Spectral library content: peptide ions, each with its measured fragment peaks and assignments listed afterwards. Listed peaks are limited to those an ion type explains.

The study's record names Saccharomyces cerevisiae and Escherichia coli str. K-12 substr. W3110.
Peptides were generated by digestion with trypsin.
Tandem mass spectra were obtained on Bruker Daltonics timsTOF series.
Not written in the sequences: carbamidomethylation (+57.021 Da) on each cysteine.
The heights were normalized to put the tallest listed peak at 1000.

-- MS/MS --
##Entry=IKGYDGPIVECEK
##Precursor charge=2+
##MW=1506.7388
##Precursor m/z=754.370
436.188 34 (y3+)
547.214 41 (y4-H2O+)
565.229 47 (y4+)
577.303 57 (b5+)
874.427 33 (y7+)
931.453 116 (y8+)
943.522 24 (b9+)
1046.483 41 (y9+)
1072.571 57 (b10+)
1266.551 132 (y11+)
1394.654 118 (y12+)
1507.739 1000 (precursor+)
Reliability: confident

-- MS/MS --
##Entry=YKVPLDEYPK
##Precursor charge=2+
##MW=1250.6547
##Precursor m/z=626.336
244.165 120 (y2+)
292.163 94 (b2+)
374.210 63 (b3-NH3+)
391.236 95 (b3+)
407.222 158 (y3+)
408.140 53 (int(DEY))
455.213 368 (int(PLDE))
488.286 136 (b4+)
764.379 81 (y6+)
845.432 61 (b7+)
861.431 1000 (y7+)
960.501 318 (y8+)
1071.576 68 (y9-NH3+)
Reliability: confident

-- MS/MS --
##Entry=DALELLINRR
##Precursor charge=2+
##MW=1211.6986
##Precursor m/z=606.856
300.155 29 (b3+)
336.218 10 (y5++)
428.237 13 (y3-NH3+)
429.199 31 (b4+)
445.259 13 (y3+)
457.283 36 (y7++)
541.324 49 (y4-NH3+)
542.280 22 (b5+)
558.348 26 (y4+)
598.337 29 (precursor-NH3++)
654.403 93 (y5-NH3+)
671.433 23 (y5+)
767.483 75 (y6-NH3+)
784.517 124 (y6+)
896.528 75 (y7-NH3+)
913.563 33 (y7+)
1026.640 47 (y8+)
1097.680 153 (y9+)
1212.705 1000 (precursor+)
Reliability: confident

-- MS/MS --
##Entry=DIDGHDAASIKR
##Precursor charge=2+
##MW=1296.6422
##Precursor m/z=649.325
253.094 11 (int(HD))
286.185 13 (y2-NH3+)
310.112 31 (int(DGH))
344.146 11 (b3+)
416.297 16 (y3+)
503.330 53 (y4+)
510.229 80 (a5+)
526.268 24 (y10-H2O++)
538.230 33 (b5+)
574.367 76 (y5+)
582.807 20 (y11-H2O++)
591.811 24 (y11++)
640.317 62 (precursor-H2O++)
640.819 80 (precursor-NH3++)
645.403 179 (y6+)
653.249 62 (b6+)
696.296 14 (a7+)
724.294 29 (b7+)
742.414 25 (y7-H2O+)
760.430 254 (y7+)
795.321 31 (b8+)
864.348 19 (b9-H2O+)
882.357 11 (b9+)
897.491 91 (y8+)
954.508 193 (y9+)
977.420 13 (b10-H2O+)
995.448 11 (b10+)
1069.537 310 (y10+)
1123.539 10 (b11+)
1297.648 1000 (precursor+)
Reliability: confident